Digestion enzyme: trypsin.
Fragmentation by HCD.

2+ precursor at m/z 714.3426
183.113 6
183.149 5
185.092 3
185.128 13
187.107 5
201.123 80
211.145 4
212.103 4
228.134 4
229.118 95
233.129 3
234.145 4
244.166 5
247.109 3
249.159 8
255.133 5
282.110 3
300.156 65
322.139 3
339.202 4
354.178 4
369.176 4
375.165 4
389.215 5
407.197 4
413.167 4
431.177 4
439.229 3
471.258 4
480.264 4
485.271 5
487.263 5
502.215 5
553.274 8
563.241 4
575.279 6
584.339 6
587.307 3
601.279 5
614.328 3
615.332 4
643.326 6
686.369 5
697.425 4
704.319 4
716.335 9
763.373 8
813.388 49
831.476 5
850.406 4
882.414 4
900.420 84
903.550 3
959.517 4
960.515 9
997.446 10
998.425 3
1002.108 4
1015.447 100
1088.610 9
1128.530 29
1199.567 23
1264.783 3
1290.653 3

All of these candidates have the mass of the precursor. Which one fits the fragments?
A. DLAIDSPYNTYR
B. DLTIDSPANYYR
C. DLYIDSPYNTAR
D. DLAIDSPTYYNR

A

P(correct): 0.99
Peaks accounted for: 185.092 is internal-SP, 185.128 is internal-LA, 201.123 is a2, 229.118 is b2, 300.156 is b3, 375.165 is internal-PYN, 407.197 is y6++, 439.229 is y3, 553.274 is y4, 716.335 is y5, 813.388 is y6, 882.414 is y7-H2O, 900.420 is y7, 998.425 is y8-NH3, 1015.447 is y8, 1128.530 is y9, 1199.567 is y10